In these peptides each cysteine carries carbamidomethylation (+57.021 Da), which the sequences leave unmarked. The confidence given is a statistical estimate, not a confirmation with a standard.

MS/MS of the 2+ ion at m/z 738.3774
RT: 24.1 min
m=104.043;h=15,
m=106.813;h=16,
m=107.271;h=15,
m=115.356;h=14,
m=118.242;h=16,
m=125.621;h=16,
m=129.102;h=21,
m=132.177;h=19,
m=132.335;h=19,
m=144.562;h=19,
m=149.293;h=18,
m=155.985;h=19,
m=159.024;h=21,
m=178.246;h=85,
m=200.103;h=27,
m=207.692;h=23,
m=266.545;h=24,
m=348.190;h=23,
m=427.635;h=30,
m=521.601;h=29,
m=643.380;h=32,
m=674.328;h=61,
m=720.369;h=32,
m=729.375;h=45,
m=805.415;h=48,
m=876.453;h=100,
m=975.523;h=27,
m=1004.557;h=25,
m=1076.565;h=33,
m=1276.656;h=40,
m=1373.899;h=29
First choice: QAEATVASAQSGISR, probability 90%
Chemical formula: C59H102N20O24; Monoisotopic mass: 1474.7376 Da; Error: +1.8 ppm; Share of listed intensity explained: 34%; Cleavages seen: 5 of 14; Observed mass: 1474.740 Da; Order not fixed by the main ion series: Q1-A2, E3-A4, S8-R15
Peak annotations:
m=104.043;h=15 (n/a),
m=106.813;h=16 (n/a),
m=107.271;h=15 (n/a),
m=115.356;h=14 (n/a),
m=118.242;h=16 (n/a),
m=125.621;h=16 (n/a),
m=129.102;h=21 (n/a),
m=132.177;h=19 (n/a),
m=132.335;h=19 (n/a),
m=144.562;h=19 (n/a),
m=149.293;h=18 (n/a),
m=155.985;h=19 (n/a),
m=159.024;h=21 (n/a),
m=178.246;h=85 (n/a),
m=200.103;h=27 (b2+),
m=207.692;h=23 (n/a),
m=266.545;h=24 (n/a),
m=348.190;h=23 (n/a),
m=427.635;h=30 (n/a),
m=521.601;h=29 (n/a),
m=643.380;h=32 (n/a),
m=674.328;h=61 (n/a),
m=720.369;h=32 (n/a),
m=729.375;h=45 (precursor-H2O++),
m=805.415;h=48 (y8+),
m=876.453;h=100 (y9+),
m=975.523;h=27 (y10+),
m=1004.557;h=25 (n/a),
m=1076.565;h=33 (y11+),
m=1276.656;h=40 (y13+),
m=1373.899;h=29 (n/a)

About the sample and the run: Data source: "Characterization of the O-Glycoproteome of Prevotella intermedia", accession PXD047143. Sample origin: Prevotella intermedia ATCC 25611 = DSM 20706. The sample: strain: ATCC 25611. Protein digestion was performed with trypsin. Mass spectrometer used: Orbitrap Fusion Lumos.